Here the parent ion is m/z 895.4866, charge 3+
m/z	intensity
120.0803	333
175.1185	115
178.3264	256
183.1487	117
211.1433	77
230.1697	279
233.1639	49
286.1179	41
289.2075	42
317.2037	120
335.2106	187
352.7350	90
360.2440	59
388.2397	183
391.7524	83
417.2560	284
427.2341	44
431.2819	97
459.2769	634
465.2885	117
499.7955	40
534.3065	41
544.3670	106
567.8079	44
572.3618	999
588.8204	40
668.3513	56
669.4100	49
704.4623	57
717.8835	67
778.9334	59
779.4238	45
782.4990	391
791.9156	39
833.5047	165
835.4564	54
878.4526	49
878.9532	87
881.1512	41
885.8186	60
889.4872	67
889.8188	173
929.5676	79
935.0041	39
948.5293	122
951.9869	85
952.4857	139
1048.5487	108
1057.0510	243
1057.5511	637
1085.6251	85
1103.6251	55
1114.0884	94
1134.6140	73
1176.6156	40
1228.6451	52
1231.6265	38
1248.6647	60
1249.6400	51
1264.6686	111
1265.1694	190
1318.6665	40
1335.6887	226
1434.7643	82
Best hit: [TMT6plex]-SAALPIFSSFVSNWDEATK[TMT6plex]R
P(correct): 0.99
PTMs: a TMT 6/10/11-plex tag on the N-terminus and a TMT 6/10/11-plex tag on K19; Formula: C117[13C]8H192N28[15N]2O35; Monoisotopic mass: 2683.4375 Da; Share of listed intensity explained: 72%; Bond coverage: 16 of 19; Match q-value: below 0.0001; Taxon: Homo sapiens; Residues whose order the peaks leave open: A17-K19
Annotated peaks: [(120.0803, "immonium F"), (175.1185, "y1"), (183.1487, "internal LP-CO"), (211.1433, "internal LP"), (230.1697, "whole tag"), (289.2075, "a1"), (317.2037, "b1"), (352.7350, "y4²⁺"), (360.2440, "a2"), (388.2397, "b2"), (417.2560, "y5²⁺"), (431.2819, "a3"), (459.2769, "b3"), (544.3670, "a4"), (567.8079, "y7²⁺"), (572.3618, "b4"), (668.3513, "y9²⁺"), (669.4100, "b5"), (704.4623, "y4"), (717.8835, "y10²⁺"), (782.4990, "b6"), (833.5047, "y5"), (878.4526, "y13²⁺"), (878.9532, "y13²⁺ M+1"), (889.4872, "parent-H2O³⁺"), (889.8188, "parent-NH3³⁺"), (929.5676, "b7"), (948.5293, "y6"), (951.9869, "y14²⁺"), (952.4857, "y14²⁺ M+1"), (1048.5487, "y16-NH3²⁺"), (1057.0510, "y16²⁺"), (1085.6251, "b9-H2O"), (1103.6251, "b9"), (1134.6140, "y7"), (1231.6265, "y8-NH3"), (1248.6647, "y8"), (1318.6665, "y9-NH3"), (1335.6887, "y9"), (1434.7643, "y10")]

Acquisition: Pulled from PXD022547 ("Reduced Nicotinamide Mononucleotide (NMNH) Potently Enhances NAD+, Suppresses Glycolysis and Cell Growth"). The specimen is from Homo sapiens. The sample: material: cultured cells. enzyme=trypsin. Acquisition: HCD on Orbitrap Fusion Lumos.